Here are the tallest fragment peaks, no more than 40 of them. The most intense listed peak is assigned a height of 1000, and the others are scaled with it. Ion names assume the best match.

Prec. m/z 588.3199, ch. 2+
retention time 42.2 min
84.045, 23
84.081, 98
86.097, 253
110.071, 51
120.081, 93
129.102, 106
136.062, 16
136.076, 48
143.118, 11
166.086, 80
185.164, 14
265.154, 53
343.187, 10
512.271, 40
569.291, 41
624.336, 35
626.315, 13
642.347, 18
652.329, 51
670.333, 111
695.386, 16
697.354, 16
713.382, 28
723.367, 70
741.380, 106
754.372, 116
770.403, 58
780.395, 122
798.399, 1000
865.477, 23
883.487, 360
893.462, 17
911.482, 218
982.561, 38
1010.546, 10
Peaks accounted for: 86.097 immonium L/I, 110.071 immonium H, 120.081 immonium F, 166.086 y(1), 265.154 y(2), 512.271 b(4), 569.291 b(5), 642.347 a(6), 652.329 b(6)-18, 670.333 b(6), 713.382 a(7), 723.367 b(7)-18, 741.380 b(7), 770.403 a(8), 780.395 b(8)-18, 798.399 b(8), 883.487 a(9), 893.462 b(9)-18, 911.482 b(9), 982.561 a(10), 1010.546 b(10)
Interpretation: RFAHGTAGLVF 0.99
PTMs: none; Chemical formula: C55H82N16O13; Calculated monoisotopic mass: 1174.6247 Da; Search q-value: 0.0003; Protein match: Heme A synthase COX15 (COX15, Q7KZN9); Species: Homo sapiens

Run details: Sample source (organism): Homo sapiens. A protease was not used on the sample before the peptides were measured. Source instrument: Q Exactive.